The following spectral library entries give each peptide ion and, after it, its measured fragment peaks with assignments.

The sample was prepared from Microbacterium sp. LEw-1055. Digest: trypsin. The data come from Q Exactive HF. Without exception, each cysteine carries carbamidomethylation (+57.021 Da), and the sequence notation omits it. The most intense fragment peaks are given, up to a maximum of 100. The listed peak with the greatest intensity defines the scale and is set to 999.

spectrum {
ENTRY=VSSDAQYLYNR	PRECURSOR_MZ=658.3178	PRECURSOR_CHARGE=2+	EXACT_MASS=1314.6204
#m/z (Th) | RA | Annotation
112.087 | 329 | R-17 immonium
136.075 | 503 | Y immonium
159.112 | 543 | a2
175.118 | 557 | y1
203.063 | 287 | 
214.083 | 393 | 
217.285 | 308 | 
302.523 | 300 | 
452.223 | 410 | y3
565.310 | 344 | y4
728.373 | 999 | y5
856.430 | 455 | y6
}
Confidence: 99%

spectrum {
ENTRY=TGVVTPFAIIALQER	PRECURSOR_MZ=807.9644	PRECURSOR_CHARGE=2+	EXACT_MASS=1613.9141
#m/z (Th) | RA | Annotation
120.081 | 91 | F immonium
159.076 | 280 | b2
175.119 | 210 | y1
185.092 | 49 | 
201.123 | 89 | internal VT
213.123 | 218 | 
217.133 | 100 | internal PF-28
230.150 | 57 | a3
245.128 | 67 | internal PF
258.145 | 559 | b3
316.164 | 191 | internal PFA
329.214 | 53 | 
331.197 | 71 | 
341.181 | 58 | 
359.191 | 164 | 
616.337 | 67 | y5
710.967 | 51 | 
729.419 | 182 | y6
842.505 | 99 | y7
913.547 | 181 | y8
1157.673 | 999 | y10
1258.699 | 255 | y11
1357.788 | 74 | y12
}
Confidence: 99%